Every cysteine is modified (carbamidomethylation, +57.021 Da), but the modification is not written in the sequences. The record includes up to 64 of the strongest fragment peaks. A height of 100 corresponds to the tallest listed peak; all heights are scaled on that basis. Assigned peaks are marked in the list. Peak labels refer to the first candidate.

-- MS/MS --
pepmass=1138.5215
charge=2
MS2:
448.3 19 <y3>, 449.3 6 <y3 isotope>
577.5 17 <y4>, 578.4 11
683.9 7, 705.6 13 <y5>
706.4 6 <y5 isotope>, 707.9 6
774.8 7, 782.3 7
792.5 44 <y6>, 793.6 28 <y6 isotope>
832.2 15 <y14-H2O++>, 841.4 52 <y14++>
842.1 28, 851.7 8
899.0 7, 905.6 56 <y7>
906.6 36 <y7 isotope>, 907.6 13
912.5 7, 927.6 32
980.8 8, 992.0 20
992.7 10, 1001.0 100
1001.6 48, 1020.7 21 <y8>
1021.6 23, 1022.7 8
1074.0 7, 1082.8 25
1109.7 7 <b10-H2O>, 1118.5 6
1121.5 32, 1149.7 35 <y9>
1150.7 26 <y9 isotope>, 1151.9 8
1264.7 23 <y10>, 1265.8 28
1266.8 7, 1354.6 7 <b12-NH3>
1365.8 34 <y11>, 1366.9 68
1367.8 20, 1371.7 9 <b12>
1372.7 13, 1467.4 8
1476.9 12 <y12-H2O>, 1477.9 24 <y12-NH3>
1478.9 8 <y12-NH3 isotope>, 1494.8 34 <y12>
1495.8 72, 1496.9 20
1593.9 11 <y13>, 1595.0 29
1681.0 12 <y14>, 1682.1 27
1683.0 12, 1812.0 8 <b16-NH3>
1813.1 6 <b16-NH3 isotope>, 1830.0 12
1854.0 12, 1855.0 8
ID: LYFGDSVETDEDISKEWSR (99%)
PTMs: none
Molecular formula: C100H146N24O37
Mass error: +0.2 ppm
Explained intensity: 43%
Cleavages seen: 12 of 18
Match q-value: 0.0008
Protein's organism: Staphylococcus aureus
Precursor neutral mass: 2275.028 Da

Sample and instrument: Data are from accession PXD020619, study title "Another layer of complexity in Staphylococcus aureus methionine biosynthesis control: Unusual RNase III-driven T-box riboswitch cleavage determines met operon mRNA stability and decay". This sample is of Staphylococcus aureus subsp. aureus str. Newman origin. Sample conditions: strain: Newman; material: cells; medium: chemically defined medium without methionine; treatment: methionine addition after methionine deprivation; dose: 10 mM methionine. Digested with trypsin. Expect fragment mass errors of up to 0.5 m/z.